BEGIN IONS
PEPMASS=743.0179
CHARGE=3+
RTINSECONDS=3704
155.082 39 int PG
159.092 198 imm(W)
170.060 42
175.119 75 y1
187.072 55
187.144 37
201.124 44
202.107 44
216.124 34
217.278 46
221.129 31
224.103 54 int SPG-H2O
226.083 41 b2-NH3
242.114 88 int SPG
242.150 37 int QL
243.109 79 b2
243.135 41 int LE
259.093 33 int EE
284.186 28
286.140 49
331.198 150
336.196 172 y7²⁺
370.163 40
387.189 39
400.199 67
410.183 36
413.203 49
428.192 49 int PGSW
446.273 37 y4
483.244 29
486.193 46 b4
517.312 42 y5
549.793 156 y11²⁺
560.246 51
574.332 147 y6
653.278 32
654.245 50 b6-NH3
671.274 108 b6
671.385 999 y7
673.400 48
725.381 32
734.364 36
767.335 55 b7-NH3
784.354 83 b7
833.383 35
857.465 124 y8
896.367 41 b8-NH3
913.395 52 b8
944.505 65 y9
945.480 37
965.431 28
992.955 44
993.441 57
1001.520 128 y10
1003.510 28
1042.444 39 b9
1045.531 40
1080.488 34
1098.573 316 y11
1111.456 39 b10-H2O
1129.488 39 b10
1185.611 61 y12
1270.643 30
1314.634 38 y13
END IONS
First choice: NQQDGQLEESPGSWPGAGTIR (99%)
Mods: none
Monoisotopic mass: 2226.0301 Da
Precursor error: +0.8 ppm
Explained intensity: 72%
Bonds covered: 15 of 20
Measured neutral mass: 2226.032 Da

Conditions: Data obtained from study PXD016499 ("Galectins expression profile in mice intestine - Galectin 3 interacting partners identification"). Sample origin: Mus musculus. Conditions of this sample: strain: C57BL/6; material: jejunum enterocytes. The digesting enzyme was trypsin. Fragmentation mode: HCD.